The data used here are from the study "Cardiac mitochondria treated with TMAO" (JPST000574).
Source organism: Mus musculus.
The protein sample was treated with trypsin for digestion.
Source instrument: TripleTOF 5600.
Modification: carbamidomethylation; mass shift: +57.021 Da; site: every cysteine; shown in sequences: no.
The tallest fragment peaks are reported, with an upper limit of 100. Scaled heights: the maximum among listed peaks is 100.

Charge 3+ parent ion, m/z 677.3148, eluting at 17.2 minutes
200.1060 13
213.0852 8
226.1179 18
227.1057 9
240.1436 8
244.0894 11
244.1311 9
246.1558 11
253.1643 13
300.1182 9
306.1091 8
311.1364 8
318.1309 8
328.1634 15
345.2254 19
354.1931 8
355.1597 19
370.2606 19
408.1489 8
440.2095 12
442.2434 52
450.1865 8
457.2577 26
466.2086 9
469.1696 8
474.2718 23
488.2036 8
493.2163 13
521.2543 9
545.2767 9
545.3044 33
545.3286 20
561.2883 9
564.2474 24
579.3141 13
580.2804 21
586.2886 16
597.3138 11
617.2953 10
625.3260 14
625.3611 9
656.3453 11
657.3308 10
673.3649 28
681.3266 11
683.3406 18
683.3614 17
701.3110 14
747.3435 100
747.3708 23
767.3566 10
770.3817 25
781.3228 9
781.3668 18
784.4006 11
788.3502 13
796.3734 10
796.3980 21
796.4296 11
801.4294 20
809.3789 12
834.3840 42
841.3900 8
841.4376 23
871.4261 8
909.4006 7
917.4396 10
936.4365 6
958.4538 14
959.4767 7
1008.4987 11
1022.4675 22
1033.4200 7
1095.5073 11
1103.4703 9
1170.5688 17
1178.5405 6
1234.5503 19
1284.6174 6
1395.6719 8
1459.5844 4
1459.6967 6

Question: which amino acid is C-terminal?
R (arginine).

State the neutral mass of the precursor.
A neutral mass of 2028.923 Da follows from (m/z − 1.00728) × 3.

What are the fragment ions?
200.11 -> b2 | 246.16 -> y2 | 300.12 -> PDS internal | 311.14 -> b3-NH3 | 328.16 -> b3 | 355.16 -> PEQ internal | 457.26 -> y4-CH4SO | 488.20 -> PDSTS internal | 521.25 -> y4 | 683.36 -> y6-CH4SO | 747.34 -> y6 | 770.38 -> y7-CH4SO | 796.40 -> b7 | 834.38 -> y7 | 871.43 -> y8-CH4SO | 917.44 -> y8-H2O | 958.45 -> y9-CH4SO | 1008.50 -> b9 | 1022.47 -> y9 | 1095.51 -> b10 | 1178.54 -> b11-H2O | 1234.55 -> y11 | 1395.67 -> y13-CH4SO | 1459.70 -> y13

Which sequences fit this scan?
AQQDKPQPDSTSPEQM(ox)AR, near certain

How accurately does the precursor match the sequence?
By calculation the m/z is 677.3130, which means an error of +2.7 ppm.

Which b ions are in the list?
b2, b3, b7, b9 and b10.

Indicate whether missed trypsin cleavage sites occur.
Zero.

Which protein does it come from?
PGC-1 and ERR-induced regulator in muscle protein 1 (Perm1, Q149B8), residues 227 to 244.